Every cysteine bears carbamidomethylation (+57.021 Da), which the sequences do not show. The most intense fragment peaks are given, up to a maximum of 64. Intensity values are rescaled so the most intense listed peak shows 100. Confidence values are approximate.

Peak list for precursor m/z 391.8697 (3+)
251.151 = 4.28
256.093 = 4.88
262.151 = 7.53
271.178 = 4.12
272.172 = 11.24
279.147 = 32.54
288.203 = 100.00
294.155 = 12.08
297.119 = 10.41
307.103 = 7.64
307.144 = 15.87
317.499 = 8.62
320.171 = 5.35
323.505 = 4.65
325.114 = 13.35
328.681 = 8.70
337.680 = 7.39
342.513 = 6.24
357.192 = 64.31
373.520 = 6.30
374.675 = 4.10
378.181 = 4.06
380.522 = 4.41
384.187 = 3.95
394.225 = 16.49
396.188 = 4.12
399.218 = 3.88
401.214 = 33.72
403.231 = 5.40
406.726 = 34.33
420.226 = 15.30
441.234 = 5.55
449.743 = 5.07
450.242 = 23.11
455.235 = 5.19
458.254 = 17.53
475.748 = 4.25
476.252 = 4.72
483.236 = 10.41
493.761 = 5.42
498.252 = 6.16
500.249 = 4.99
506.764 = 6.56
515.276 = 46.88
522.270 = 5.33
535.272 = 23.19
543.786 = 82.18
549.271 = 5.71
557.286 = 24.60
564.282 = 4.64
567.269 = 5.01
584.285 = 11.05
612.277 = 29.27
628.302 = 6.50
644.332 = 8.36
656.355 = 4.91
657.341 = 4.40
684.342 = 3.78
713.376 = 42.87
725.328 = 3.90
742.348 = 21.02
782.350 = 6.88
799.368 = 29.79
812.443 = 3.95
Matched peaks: 288.20 is y2 +LR; 403.23 is y3 +D; 337.68 is y5^2 +RD; 394.23 is y6^2 +L; 458.25 is y7^2 +Q; 515.28 is y8^2 +N; 543.79 is y9^2 +G; 500.25 is b5; 656.36 is b6 +R; 328.68 is b6^2; 271.18 is y2-17; 657.34 is y5-17; 449.74 is y7-17^2; 506.76 is y8-17^2; 535.27 is y9-17^2
Top hit: SGNQLRDDLR (confident)
Elemental formula: C46H80N18O18; Calculated monoisotopic mass: 1172.5898 Da; Error: -2.1 ppm; Cleavages seen: 8 of 9; From protein: YtxH domain-containing protein (MXAN_2720, Q1D8T6); Organism: Myxococcus xanthus; Measured neutral mass: 1172.587 Da; Order taken from the database: L9-R10
Further peaks fit a co-eluting peptide: EGSSVGVHICK [z=3] - 307.14 is y2; 420.23 is y3; 557.29 is y4; 713.38 is y6; 812.44 is y7

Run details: Organism of origin: Myxococcus xanthus DK 1622. The sample: strain: DK1622 background; material: cells. Proteins were cut into peptides with trypsin. The fragmentation method was HCD, and the measurements were made on Orbitrap Exploris 480.